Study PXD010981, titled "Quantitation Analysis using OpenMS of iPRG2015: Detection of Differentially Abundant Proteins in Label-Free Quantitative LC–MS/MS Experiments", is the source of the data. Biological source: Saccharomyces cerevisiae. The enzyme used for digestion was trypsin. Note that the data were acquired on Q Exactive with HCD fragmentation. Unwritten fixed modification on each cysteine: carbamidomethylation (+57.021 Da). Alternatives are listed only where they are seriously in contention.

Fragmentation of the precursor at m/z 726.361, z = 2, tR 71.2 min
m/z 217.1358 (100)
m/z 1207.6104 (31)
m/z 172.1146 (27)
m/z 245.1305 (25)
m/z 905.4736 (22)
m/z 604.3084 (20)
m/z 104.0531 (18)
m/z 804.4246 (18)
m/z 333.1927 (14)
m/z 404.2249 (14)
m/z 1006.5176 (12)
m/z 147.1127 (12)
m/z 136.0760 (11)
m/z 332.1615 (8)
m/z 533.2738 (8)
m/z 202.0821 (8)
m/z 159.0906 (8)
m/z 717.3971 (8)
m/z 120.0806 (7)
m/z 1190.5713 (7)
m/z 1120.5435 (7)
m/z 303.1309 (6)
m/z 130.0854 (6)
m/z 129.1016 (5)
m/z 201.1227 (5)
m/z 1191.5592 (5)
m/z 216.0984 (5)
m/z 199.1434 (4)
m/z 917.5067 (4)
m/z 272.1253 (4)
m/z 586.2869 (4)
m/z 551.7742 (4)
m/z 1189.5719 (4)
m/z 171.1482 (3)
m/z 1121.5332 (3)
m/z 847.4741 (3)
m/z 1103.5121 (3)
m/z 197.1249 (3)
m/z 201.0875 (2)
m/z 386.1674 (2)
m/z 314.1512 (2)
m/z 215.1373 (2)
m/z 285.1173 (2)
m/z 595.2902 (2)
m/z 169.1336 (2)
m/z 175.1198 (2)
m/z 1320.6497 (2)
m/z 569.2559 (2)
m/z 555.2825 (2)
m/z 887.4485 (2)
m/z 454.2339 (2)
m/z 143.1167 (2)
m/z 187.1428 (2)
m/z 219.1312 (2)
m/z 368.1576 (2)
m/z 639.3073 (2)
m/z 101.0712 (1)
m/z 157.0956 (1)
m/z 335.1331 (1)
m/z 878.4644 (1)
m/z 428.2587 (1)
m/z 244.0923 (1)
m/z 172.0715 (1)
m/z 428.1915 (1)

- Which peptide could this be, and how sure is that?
  MLSNTTSIAEAWK (very strong, 99%)

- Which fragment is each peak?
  [(104.0531, "Imm-M"), (129.1016, "y1-18"), (130.0854, "y1-17"), (147.1127, "y1"), (159.0906, "Imm-W"), (201.0875, "int(AE)"), (201.1227, "int(LS)"), (202.0821, "int(SN)"), (216.0984, "int(NT)"), (217.1358, "a2"), (245.1305, "b2"), (272.1253, "int(AEA)"), (285.1173, "int(SNT-18)"), (303.1309, "int(SNT)"), (314.1512, "b3-18"), (332.1615, "b3"), (333.1927, "y2"), (404.2249, "y3"), (428.1915, "b4-18"), (533.2738, "y4"), (551.7742, "y10-18(2+)"), (586.2869, "y5-18"), (595.2902, "y11-18(2+)"), (604.3084, "y5"), (717.3971, "y6"), (804.4246, "y7"), (887.4485, "y8-18"), (905.4736, "y8"), (1006.5176, "y9"), (1120.5435, "y10"), (1189.5719, "y11-18"), (1190.5713, "y11-17"), (1207.6104, "y11")]